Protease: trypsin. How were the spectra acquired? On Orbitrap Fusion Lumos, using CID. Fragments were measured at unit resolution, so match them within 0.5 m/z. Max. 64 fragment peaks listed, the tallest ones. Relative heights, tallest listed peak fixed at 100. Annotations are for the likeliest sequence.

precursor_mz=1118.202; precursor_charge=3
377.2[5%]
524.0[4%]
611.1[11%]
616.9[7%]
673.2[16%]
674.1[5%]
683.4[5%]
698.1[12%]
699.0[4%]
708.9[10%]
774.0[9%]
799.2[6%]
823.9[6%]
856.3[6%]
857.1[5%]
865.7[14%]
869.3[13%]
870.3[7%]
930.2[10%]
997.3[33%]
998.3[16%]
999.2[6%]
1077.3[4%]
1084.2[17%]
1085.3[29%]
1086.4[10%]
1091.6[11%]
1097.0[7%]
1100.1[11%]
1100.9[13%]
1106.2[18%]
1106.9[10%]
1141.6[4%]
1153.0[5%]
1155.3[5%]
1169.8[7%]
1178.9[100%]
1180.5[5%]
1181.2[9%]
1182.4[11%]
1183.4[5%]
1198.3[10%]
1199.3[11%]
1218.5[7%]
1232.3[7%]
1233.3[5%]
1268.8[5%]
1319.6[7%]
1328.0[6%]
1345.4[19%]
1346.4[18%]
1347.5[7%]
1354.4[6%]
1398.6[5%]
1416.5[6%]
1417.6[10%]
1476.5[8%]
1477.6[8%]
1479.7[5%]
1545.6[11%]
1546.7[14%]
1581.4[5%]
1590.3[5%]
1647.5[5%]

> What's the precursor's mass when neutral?
Neutral mass = 3 × (m/z − 1.00728) = 3351.584 Da.

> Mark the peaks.
524.0 (y4), 611.1 (y5 +S), 698.1 (y6 +S), 799.2 (y7 +T), 997.3 (y9 +PT), 1084.2 (y10 +S), 1198.3 (y11 +N), 1476.5 (y13 +DY), 1199.3 (y21^2), 869.3 (b6), 1085.3 (b8 +SE), 1232.3 (b9 +F), 1345.4 (b10 +I), 673.2 (b10^2), 1416.5 (b11 +A), 708.9 (b11^2), 1545.6 (b12 +E), 1178.9 (b19^2), 1328.0 (b22^2 +PTT), 1181.2 (y11-17), 1398.6 (b11-18), 865.7 (b14-18^2 or b14-17^2), 699.0 (y6 isotope), 870.3 (b6 isotope), 998.3 (y9 isotope), 1086.4 (b8 isotope), 1346.4 (b10 isotope), 1477.6 (y13 isotope)

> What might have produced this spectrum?
  [TMT6plex]-PDQISVSEFIAETTEDYNSPTTSSFTTR, 0.99

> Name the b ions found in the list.
b6, b8, b9, b10, b11, b12, b19 and b22.

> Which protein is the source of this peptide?
Arf-GAP with SH3 domain, ANK repeat and PH domain-containing protein 1 (ASAP1, Q9ULH1), residues 22 to 49.

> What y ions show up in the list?
y4, y5, y6, y7, y9, y10, y11, y13 and y21.